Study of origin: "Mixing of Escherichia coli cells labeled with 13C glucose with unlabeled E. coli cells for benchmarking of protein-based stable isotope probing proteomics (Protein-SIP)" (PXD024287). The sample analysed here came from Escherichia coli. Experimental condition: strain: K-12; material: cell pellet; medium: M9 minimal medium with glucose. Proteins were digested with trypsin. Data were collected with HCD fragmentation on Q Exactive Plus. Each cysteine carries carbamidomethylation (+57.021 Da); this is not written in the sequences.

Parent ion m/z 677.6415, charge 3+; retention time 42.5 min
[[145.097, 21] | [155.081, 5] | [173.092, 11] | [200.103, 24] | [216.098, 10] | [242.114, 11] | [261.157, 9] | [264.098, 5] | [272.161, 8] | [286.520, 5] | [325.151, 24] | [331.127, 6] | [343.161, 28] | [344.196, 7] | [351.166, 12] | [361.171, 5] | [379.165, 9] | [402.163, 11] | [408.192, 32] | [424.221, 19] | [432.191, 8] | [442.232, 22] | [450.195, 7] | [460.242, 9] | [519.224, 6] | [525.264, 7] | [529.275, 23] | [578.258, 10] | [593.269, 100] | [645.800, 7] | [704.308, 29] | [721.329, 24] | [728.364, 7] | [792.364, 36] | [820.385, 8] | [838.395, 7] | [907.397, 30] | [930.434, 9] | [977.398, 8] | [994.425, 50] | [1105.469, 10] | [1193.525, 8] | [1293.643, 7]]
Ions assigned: 261.157 = y2 | 408.192 = y3 | 593.269 = y5 | 721.329 = y6 | 792.364 = y7 | 907.397 = y8 | 994.425 = y9 | 1193.525 = y11 | 173.092 = b2 | 361.171 = b4 | 460.242 = b5 | 838.395 = b9 | 344.196 = y3-CH4SO | 519.224 = y4-NH3 | 529.275 = y5-CH4SO | 704.308 = y6-NH3 | 930.434 = y9-CH4SO | 977.398 = y9-NH3 | 1105.469 = y10-NH3 | 155.081 = b2-H2O | 242.114 = b3-H2O | 343.161 = b4-H2O | 442.232 = b5-H2O | 820.385 = b9-H2O | 145.097 = a2 | 200.103 = AQ internal | 216.098 = QS internal | 331.127 = QSD internal | 402.163 = AQSD internal | 450.195 = YAQS internal
What it could be:
* ATSTVTGGYAQSDAQGQM[Oxidation]NK	0.99
PTMs: oxidation on M18
Molecular formula: C81H131N25O34S
Protein match: Outer membrane protein X (ompX, P0A919)
Organism: Escherichia coli
Measured neutral mass: 2029.903 Da
Cleavage: one end was not made by the enzyme
Residues whose order the peaks leave open: A1-T2, S3-T4, T6-Y9, A10-Q11, G16-Q17, N19-K20